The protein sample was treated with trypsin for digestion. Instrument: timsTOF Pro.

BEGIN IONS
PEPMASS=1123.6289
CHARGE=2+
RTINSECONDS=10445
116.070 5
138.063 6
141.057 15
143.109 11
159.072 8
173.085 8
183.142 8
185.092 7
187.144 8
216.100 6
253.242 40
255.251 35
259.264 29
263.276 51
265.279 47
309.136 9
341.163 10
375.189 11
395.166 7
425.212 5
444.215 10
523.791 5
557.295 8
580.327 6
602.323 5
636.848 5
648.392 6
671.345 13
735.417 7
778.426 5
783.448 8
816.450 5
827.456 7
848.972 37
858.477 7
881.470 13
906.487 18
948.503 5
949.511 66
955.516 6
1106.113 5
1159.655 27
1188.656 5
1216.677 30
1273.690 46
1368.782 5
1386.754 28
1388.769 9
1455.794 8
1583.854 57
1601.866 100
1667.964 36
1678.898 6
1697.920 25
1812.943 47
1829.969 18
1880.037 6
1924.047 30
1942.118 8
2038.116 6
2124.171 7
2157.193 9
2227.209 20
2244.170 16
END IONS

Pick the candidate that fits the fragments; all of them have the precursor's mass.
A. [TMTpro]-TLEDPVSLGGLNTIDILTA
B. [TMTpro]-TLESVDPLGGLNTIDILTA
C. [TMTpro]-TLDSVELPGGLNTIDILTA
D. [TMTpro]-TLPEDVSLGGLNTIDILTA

Answer: B
b and y ions with a match: 8 for A, 10 for B, 8 for C and 7 for D.

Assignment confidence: 0.99
Fragment ions: b_3 648.392 | b_4 735.417 | b_6 949.511 | b_8 1159.655 | b_9 1216.677 | b_10 1273.690 | b_11-18 1368.782 | b_11 1386.754 | b_13-18 1583.854 | b_13 1601.866 | b_14-17 1697.920 | b_15-17 1812.943 | b_15 1829.969 | b_17-18 2038.116 | b_18 2157.193